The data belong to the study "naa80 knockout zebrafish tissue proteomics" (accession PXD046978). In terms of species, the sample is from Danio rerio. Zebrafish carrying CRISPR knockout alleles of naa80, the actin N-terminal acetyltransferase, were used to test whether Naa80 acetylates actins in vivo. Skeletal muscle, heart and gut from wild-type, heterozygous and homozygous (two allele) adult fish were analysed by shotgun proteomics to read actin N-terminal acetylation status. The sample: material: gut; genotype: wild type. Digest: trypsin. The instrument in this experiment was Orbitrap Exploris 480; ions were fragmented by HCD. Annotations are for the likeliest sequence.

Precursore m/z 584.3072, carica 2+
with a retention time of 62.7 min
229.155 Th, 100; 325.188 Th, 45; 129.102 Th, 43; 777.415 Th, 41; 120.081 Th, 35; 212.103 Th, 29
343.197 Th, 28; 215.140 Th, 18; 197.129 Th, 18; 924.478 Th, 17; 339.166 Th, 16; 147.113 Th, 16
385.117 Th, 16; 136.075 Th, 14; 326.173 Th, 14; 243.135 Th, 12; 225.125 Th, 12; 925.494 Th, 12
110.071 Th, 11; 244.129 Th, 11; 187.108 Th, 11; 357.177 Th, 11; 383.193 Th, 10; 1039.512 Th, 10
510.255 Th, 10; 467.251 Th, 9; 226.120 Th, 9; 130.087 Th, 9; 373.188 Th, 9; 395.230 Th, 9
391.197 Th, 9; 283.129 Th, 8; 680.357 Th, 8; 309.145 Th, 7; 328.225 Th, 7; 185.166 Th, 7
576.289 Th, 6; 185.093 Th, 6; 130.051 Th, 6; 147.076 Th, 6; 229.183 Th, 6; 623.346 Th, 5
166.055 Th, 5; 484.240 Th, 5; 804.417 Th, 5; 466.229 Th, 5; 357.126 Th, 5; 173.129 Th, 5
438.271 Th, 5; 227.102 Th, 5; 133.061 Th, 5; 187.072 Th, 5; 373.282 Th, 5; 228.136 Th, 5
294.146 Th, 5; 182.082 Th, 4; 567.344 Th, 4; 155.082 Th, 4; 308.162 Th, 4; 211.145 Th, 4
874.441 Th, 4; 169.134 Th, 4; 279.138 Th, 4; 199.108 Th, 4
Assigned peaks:
129.10 → y1-H2O
777.42 → y7
120.08 → imm(F)
924.48 → y8
147.11 → y1
244.13 → b2
383.19 → internal PGID
1039.51 → y9
510.26 → y4
226.12 → b2-H2O
130.09 → y1-NH3
373.19 → b3-H2O
395.23 → y3
391.20 → b3
680.36 → y6
623.35 → y5
484.24 → internal PGIDT
227.10 → b2-NH3
874.44 → b8
Shortlist:
* KDFPGIDTFK | 99%
Modifications: none
Chemical formula: C55H82N12O16
Matched intensity: 34%
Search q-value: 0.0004
Observed mass: 1166.600 Da
Peptide ends: one end was not made by the enzyme
Stretches of unproven order: none